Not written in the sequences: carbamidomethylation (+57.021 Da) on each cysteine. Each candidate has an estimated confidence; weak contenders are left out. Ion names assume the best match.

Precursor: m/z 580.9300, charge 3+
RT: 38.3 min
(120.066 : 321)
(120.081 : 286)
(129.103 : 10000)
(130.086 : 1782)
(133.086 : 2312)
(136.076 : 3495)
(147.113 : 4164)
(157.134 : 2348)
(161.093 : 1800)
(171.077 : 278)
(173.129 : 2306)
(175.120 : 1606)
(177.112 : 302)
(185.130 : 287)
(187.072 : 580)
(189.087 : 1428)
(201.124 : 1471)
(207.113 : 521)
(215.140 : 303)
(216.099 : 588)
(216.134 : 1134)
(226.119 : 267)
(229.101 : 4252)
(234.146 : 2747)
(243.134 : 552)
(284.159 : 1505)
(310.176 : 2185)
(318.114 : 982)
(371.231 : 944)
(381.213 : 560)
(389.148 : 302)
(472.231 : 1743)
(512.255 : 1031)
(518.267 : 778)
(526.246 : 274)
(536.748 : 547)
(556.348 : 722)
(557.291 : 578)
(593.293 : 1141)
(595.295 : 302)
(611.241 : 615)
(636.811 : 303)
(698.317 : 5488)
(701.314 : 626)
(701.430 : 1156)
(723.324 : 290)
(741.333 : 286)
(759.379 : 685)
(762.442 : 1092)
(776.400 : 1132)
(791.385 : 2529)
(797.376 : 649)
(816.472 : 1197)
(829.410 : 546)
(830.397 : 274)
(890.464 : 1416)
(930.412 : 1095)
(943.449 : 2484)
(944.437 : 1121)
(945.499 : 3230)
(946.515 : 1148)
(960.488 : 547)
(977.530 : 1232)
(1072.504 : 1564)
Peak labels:
| m/z | ion |
|---|---|
| 147.113 | y1 +K |
| 310.176 | y2 +Y |
| 381.213 | y3 +A |
| 512.255 | y4 +M |
| 698.317 | y6 +GE |
| 701.314 | b6 |
| 129.103 | y1-H2O |
| 130.086 | y1-NH3 |
| 318.114 | int(GEM) |
| 389.148 | int(GEMA) |
| 136.076 | imm Y |
Candidates: {"VDKDNENEVGEMAYK": 0.99}
Modifications: none
Chemical formula: C72H113N19O29S
Monoisotopic mass: 1739.7672 Da
Explained intensity: 34%
Bonds covered: 6 of 14
Order not shown by the fragments: V1-E6, N7-V9, G10-E11

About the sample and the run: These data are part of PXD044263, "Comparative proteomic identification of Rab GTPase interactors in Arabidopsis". The sample derives from Arabidopsis thaliana. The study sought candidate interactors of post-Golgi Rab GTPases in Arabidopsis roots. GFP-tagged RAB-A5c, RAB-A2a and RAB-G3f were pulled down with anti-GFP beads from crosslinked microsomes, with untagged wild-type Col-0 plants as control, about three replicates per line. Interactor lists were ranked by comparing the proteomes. The sample: strain: Col-0; material: roots; treatment: naphthyl acetic acid; dose: 5 µM; time: 3 days after treatment (17 days growth); medium: 0.3x Murashige and Skoog, 1% sucrose, liquid; extract: anti-GFP co-immunoprecipitation of crosslinked microsomes. Proteins were digested with trypsin. Note that the instrument was Q Exactive.